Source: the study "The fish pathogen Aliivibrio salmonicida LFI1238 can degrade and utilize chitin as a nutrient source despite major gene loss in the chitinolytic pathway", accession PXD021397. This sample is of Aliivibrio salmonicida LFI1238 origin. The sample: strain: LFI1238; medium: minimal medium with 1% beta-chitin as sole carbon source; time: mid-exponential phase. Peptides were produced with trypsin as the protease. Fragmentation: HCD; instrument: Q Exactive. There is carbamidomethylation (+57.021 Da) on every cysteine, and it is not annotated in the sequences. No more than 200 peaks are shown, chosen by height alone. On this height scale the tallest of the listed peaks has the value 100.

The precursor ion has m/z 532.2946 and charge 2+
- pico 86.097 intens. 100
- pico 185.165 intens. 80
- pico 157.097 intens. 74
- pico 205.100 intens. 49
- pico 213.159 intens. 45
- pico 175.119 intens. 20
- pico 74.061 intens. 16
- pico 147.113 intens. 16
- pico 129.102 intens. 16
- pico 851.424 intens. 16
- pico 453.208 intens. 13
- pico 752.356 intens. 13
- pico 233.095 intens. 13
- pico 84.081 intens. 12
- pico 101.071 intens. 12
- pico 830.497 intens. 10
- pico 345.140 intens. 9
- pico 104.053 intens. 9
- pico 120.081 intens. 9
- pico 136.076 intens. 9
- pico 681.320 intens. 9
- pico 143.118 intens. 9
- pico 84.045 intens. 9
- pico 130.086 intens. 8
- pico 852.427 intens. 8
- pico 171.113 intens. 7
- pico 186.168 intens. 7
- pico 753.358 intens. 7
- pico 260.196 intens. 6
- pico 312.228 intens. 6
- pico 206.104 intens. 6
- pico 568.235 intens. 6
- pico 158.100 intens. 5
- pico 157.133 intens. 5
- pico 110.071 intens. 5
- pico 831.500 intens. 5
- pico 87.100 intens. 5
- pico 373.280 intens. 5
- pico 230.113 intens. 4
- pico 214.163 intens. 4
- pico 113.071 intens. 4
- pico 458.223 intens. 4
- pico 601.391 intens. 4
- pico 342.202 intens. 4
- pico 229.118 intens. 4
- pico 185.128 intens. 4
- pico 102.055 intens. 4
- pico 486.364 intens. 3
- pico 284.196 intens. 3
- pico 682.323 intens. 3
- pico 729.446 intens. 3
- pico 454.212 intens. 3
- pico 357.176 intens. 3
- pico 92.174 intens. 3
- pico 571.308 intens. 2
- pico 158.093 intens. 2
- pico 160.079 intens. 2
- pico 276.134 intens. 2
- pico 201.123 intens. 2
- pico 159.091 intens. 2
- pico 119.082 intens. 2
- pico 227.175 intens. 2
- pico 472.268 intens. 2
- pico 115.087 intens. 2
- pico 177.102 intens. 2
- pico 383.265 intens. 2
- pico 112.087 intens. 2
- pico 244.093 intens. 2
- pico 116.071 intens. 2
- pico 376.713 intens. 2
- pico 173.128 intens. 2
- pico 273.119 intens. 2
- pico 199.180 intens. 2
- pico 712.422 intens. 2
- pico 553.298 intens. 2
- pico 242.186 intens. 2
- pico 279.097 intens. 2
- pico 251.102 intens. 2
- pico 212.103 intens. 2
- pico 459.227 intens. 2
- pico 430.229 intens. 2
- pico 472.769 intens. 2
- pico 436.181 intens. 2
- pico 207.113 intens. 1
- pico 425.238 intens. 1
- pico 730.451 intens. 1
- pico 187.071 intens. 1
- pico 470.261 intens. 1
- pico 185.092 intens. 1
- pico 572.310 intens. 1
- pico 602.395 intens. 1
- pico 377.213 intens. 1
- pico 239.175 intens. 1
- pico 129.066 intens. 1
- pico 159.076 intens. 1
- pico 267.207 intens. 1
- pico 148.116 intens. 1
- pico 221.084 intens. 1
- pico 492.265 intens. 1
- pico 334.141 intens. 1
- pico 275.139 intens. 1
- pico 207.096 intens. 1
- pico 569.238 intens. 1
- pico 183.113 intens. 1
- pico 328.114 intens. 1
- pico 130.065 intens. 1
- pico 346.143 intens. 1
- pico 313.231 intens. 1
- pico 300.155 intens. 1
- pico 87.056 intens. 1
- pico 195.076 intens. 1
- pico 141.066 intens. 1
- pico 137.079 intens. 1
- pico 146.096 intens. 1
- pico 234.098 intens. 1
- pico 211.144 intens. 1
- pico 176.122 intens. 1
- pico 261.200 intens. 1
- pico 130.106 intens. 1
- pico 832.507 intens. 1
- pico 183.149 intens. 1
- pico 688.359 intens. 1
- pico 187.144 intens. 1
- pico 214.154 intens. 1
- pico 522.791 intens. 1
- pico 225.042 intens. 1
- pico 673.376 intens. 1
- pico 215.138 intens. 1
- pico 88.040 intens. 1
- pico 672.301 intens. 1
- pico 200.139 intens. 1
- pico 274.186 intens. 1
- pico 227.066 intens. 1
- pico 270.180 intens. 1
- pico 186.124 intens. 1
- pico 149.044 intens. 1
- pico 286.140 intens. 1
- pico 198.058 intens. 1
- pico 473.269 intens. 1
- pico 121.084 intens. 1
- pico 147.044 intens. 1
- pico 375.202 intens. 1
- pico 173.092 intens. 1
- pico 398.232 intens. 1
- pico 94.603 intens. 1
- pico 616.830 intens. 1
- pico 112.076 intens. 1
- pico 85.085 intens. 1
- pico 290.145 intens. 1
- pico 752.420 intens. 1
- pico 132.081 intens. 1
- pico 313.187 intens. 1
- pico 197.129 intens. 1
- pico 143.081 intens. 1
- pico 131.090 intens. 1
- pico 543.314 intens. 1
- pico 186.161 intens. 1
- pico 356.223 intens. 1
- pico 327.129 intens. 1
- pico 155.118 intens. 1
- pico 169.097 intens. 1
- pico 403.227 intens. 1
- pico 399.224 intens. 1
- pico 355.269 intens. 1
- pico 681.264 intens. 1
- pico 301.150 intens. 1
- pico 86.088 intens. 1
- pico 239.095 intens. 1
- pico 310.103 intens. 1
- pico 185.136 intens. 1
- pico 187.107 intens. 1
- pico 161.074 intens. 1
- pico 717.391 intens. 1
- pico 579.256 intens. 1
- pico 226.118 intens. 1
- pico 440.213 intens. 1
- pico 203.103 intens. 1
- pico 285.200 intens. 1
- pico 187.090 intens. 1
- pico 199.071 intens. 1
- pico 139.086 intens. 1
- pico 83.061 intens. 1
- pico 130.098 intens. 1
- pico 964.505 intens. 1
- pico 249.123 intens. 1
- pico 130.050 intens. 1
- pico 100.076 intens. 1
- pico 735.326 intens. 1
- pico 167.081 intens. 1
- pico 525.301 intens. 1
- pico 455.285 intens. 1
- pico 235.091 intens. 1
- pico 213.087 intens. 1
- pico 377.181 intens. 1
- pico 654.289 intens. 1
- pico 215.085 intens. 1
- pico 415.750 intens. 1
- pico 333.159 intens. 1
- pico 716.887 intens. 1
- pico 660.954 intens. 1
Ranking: {"VIVALDYDR": 0.99}
Molecular formula: C48H78N12O15
Calculated mass: 1062.5710 Da
Explained intensity: 48%
Cleavages seen: 8 of 8
Protein: Orotidine 5'-phosphate decarboxylase (pyrF, B6EIY4)
Precursor neutral mass: 1062.575 Da
Stretches of unproven order: none
Annotation: immonium L/I = 86.097 | immonium L/I M+1 = 87.100 | immonium D = 88.040 | immonium R-NH3 = 112.087 | immonium Y = 136.076 | immonium Y M+1 = 137.079 | internal VA-CO = 143.118 | internal AL-CO = 157.133 | y1-NH3 = 158.093 | internal VA = 171.113 | y1 = 175.119 | y1 M+1 = 176.122 | internal AL = 185.128 | a2 = 185.165 | a2 M+1 = 186.168 | internal LD-CO = 201.123 | b2 = 213.159 | b2 M+1 = 214.163 | internal LD = 229.118 | internal DY-CO = 251.102 | y2-NH3 = 273.119 | internal DY = 279.097 | internal IVA = 284.196 | internal IVA M+1 = 285.200 | y2 = 290.145 | internal ALD = 300.155 | b3 = 312.228 | b3 M+1 = 313.231 | a4 = 355.269 | b4 = 383.265 | internal VALD = 399.224 | y3-NH3 = 436.181 | y3 = 453.208 | y3 M+1 = 454.212 | y4 = 568.235 | y4 M+1 = 569.238 | y5 = 681.320 | y5 M+1 = 682.323 | y6-NH3 = 735.326 | y6 = 752.356 | y6 M+1 = 753.358 | y7 = 851.424 | y7 M+1 = 852.427 | y8 = 964.505